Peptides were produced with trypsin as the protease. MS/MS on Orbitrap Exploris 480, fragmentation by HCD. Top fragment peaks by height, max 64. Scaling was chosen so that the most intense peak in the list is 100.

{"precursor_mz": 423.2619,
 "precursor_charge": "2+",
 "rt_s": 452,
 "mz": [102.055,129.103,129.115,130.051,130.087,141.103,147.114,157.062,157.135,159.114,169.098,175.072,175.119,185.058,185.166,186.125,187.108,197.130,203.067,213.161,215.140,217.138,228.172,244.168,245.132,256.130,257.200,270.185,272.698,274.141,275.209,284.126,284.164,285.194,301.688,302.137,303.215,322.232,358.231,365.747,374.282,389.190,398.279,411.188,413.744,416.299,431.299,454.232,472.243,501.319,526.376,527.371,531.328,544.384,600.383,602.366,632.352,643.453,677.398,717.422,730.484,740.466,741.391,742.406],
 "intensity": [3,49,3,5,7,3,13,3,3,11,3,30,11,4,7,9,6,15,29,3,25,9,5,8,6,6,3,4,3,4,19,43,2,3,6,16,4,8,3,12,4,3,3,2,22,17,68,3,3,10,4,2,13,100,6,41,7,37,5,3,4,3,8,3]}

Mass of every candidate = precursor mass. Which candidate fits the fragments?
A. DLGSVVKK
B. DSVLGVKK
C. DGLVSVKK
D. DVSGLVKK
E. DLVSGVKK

Choice B (DSVLGVKK). Totals of matched b and y ions: 6 for A, 13 for B, 6 for C, 9 for D and 7 for E.

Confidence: 99%
Peak assignments:
m/z 129.103: y1-H2O
m/z 130.087: y1-NH3
m/z 147.114: y1
m/z 159.114: internal SV-CO
m/z 169.098: internal SV-H2O
m/z 175.072: a2
m/z 185.058: b2-H2O
m/z 185.166: internal VL-CO
m/z 187.108: internal SV
m/z 203.067: b2
m/z 213.161: internal VL
m/z 228.172: internal VK
m/z 257.200: y2-H2O
m/z 270.185: internal VLG
m/z 272.698: y5^2
m/z 274.141: a3
m/z 275.209: y2
m/z 284.126: b3-H2O
m/z 285.194: internal GVK
m/z 302.137: b3
m/z 322.232: y6^2
m/z 365.747: y7^2
m/z 374.282: y3
m/z 398.279: internal LGVK
m/z 431.299: y4
m/z 454.232: b5-H2O
m/z 472.243: b5
m/z 544.384: y5
m/z 643.453: y6
m/z 730.484: y7